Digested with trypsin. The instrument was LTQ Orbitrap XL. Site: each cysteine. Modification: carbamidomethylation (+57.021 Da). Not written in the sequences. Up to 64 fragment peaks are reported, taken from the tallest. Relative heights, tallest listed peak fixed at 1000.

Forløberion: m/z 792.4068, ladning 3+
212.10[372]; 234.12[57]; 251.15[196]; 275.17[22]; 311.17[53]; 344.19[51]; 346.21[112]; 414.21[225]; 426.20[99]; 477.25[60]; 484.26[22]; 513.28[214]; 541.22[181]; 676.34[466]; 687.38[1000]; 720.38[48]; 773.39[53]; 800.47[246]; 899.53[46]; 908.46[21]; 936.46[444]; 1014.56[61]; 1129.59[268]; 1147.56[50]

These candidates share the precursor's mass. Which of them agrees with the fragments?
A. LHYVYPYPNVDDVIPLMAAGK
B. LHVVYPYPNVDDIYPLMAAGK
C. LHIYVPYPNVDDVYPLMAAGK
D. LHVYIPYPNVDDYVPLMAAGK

A, which is LHYVYPYPNVDDVIPLMAAGK.

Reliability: 0.99
Peak labels:
- PN internal, 212.10
- b2, 251.15
- y3, 275.17
- PNV internal, 311.17
- y7++, 344.19
- y4, 346.21
- b3, 414.21
- YVY internal, 426.20
- y5, 477.25
- b4, 513.28
- PNVDD internal, 541.22
- b5, 676.34
- y7, 687.38
- y14++, 720.38
- b6, 773.39
- y8, 800.47
- y9, 899.53
- a7, 908.46
- b7, 936.46
- y10, 1014.56
- y11, 1129.59
- b9, 1147.56